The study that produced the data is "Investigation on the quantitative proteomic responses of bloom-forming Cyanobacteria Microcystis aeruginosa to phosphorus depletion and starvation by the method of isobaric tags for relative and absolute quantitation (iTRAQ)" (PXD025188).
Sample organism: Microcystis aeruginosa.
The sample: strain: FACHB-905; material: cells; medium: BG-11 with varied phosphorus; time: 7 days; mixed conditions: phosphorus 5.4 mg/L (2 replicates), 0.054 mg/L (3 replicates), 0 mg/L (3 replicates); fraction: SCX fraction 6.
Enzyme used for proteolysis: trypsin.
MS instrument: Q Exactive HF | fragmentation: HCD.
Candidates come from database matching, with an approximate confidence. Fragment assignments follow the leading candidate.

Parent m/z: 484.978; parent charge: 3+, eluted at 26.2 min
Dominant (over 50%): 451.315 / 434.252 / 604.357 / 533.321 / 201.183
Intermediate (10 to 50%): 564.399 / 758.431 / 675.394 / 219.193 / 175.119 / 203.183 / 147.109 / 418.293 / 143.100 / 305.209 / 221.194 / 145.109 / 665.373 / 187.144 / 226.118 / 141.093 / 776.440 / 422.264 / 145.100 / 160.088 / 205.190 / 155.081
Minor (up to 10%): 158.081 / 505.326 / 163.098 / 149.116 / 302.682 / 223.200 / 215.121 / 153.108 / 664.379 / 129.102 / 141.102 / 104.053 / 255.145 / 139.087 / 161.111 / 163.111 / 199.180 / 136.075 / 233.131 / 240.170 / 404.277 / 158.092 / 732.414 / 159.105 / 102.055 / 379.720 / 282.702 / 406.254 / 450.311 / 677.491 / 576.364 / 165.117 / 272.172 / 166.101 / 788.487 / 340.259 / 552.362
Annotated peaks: 451.315 = y1, 564.399 = y2, 282.702 = y2^2, 434.252 = b1, 533.321 = b2, 604.357 = b3, 675.394 = b4, 776.440 = b5, 758.431 = b5-H2O, 406.254 = a1, 505.326 = a2, 576.364 = a3, 102.055 = imm(E), 305.209 = tag ion
Sequences that fit:
1. [+304.2054]-EVAATLLK[+304.2054]: secure
Backbone bonds with an ion: 7 of 7
Source protein: Arginine--tRNA ligase (argS, B0JLI8)
Location: 60-67
Taxon: Microcystis aeruginosa
Measured neutral mass: 1451.912 Da
Residues the ladder does not order: none